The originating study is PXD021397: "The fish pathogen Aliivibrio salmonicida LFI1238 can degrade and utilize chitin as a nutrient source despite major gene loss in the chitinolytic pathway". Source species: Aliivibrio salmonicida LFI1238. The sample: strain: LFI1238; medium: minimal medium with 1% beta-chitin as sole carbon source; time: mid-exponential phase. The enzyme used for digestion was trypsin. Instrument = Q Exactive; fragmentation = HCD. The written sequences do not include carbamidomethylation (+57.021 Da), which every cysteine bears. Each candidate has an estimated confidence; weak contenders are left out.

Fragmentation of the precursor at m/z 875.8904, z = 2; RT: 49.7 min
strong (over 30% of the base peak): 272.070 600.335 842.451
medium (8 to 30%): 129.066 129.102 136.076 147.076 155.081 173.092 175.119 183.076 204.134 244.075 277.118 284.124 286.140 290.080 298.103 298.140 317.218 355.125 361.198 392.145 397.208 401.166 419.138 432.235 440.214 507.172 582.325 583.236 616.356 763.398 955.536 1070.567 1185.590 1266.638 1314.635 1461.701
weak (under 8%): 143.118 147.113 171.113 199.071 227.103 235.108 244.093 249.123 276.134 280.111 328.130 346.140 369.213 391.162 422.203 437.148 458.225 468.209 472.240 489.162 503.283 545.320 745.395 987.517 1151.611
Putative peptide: ECFEDDLPEAIAWR (prob. 0.99)
Chemical formula: C77H111N19O26S | Calculated mass: 1749.7668 Da | Mass error: -0.3 ppm | Share of listed intensity explained: 38% | Cleavages seen: 12 of 13 | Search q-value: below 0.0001 | Source protein: asparagine synthase (glutamine-hydrolyzing) (asnB, B6EHL2) | Order taken from the database: E1-C2
Marked peaks:
m/z 175.12: y1
m/z 361.20: y2
m/z 432.24: y3
m/z 545.32: y4
m/z 616.36: y5
m/z 745.40: y6
m/z 842.45: y7
m/z 955.54: y8
m/z 1070.57: y9
m/z 1185.59: y10
m/z 1314.64: y11
m/z 1461.70: y12
m/z 290.08: b2
m/z 437.15: b3
m/z 272.07: b2-H2O
m/z 419.14: b3-H2O
m/z 298.14: internal PEA
m/z 392.15: internal FED
m/z 507.17: internal FEDD
Probably co-isolated: EADGLDFQLYPGELGK (2+, m/z 876.43): y1 147.11, y2 204.13, y3 317.22, y5 503.28, y6 600.34, y7 763.40, y10 1151.61, y11 1266.64